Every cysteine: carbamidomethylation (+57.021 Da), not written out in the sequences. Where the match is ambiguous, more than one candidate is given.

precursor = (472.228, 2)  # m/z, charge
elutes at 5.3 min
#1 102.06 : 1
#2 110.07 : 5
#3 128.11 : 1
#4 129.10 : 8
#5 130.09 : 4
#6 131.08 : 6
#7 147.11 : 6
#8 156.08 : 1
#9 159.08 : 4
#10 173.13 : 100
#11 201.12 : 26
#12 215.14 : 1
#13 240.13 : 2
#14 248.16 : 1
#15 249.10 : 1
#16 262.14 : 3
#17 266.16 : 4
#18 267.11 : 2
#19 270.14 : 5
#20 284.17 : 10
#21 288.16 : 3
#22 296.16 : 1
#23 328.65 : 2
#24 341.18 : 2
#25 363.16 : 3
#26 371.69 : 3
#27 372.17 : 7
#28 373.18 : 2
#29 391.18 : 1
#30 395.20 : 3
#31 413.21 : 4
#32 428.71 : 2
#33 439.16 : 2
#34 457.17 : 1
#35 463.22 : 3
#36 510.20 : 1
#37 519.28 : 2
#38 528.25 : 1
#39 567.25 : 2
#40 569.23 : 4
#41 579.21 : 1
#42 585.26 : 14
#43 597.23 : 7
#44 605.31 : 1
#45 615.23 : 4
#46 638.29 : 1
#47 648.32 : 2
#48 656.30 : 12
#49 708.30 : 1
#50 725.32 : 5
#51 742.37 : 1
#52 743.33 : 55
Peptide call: SLSAGDEHK
Certainty: secure
Modified residues: none
Cleavages seen: 7 of 8
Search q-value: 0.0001
Source protein: Uncharacterized protein (AXG93_786s1030, A0A176WKC5)
Protein positions: 48-56
Measured neutral mass: 942.441 Da
Identified fragments:
  147.11 y1+
  284.17 y2+
  413.21 y3+
  585.26 y5+
  656.30 y6+
  328.65 y6++
  743.33 y7+
  372.17 y7++
  428.71 y8++
  201.12 b2+
  288.16 b3+
  129.10 y1-H2O+
  130.09 y1-NH3+
  266.16 y2-H2O+
  395.20 y3-H2O+
  567.25 y5-H2O+
  638.29 y6-H2O+
  725.32 y7-H2O+
  363.16 y7-H2O++
  270.14 b3-H2O+
  341.18 b4-H2O+
  173.13 a2+
  463.22 p-H2O++
  131.08 internal-SA-CO
  159.08 internal-SA
  249.10 internal-EH-H2O
  267.11 internal-EH
  439.16 internal-GDEH
  102.06 E immonium
  110.07 H immonium

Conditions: The specimen is from Marchantia polymorpha. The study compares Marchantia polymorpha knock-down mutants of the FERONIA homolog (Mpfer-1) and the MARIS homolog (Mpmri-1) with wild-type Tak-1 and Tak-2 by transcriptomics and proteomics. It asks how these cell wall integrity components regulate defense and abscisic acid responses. Recorded for this sample: run type: fraction series; material: thallus with rhizoids; pooled conditions: Tak-1, Tak-2, Mpfer-1, Mpmri-1; extract: strong cation exchange fractionation; fraction: SCX fraction 7. Protease used: trypsin. The peptide ions were fragmented by HCD; the mass spectrometer was Q Exactive Plus.